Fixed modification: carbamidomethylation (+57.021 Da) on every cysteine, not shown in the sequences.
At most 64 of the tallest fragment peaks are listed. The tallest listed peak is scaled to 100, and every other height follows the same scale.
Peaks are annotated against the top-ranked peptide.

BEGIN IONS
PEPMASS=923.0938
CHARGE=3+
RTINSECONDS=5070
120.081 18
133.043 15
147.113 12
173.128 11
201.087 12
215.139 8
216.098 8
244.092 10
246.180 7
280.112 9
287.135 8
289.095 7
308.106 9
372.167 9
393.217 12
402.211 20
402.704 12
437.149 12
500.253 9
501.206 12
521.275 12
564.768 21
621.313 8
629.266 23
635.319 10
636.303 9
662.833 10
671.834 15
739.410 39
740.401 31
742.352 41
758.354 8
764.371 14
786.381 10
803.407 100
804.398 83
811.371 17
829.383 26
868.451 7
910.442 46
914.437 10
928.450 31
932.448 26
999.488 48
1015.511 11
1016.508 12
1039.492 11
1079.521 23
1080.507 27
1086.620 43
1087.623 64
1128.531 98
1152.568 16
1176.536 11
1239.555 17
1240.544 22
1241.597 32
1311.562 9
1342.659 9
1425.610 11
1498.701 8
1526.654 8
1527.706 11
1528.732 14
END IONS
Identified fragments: 147.113 is y1 | 246.180 is y2 | 393.217 is y3 | 521.275 is y4 | 635.319 is y5 | 803.407 is y7 | 402.211 is y7^2 | 932.448 is y8 | 1079.521 is y9 | 1239.555 is y10 | 1425.610 is y12 | 1526.654 is y13 | 372.167 is b3 | 501.206 is b4 | 629.266 is b5 | 742.352 is b6 | 829.383 is b7 | 928.450 is b8 | 999.488 is b9 | 500.253 is b9^2 | 1128.531 is b10 | 564.768 is b10^2 | 621.313 is b11^2 | 1342.659 is b12 | 671.834 is b12^2 | 1528.732 is b14 | 739.410 is y7-CH4SO | 786.381 is y7-NH3 | 868.451 is y8-CH4SO | 914.437 is y8-H2O | 811.371 is b7-H2O | 910.442 is b8-H2O | 662.833 is b12-H2O^2 | 201.087 is internal AE | 215.139 is internal IT | 280.112 is internal CF-CO | 308.106 is internal CF | 437.149 is internal CFE | 120.081 is Imm-F | 133.043 is Imm-C(cam)
Putative peptide: AYHEQLSVAEITN(deam)ACFEPANQM(ox)VK (0.85)
Formula: C119H183N31O41S2
Mass error: -1.2 ppm
Matched intensity: 64%
Bonds covered: 19 of 23
Precursor neutral mass: 2766.260 Da
Residues the ladder does not order: A1-H3, N13-A14, P18-A19

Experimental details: Sample species: Homo sapiens. Sample conditions: material: frontal cortex; clinical group: Alzheimer's disease. For digestion, trypsin was used. Instrument: Orbitrap Eclipse; fragmentation: HCD.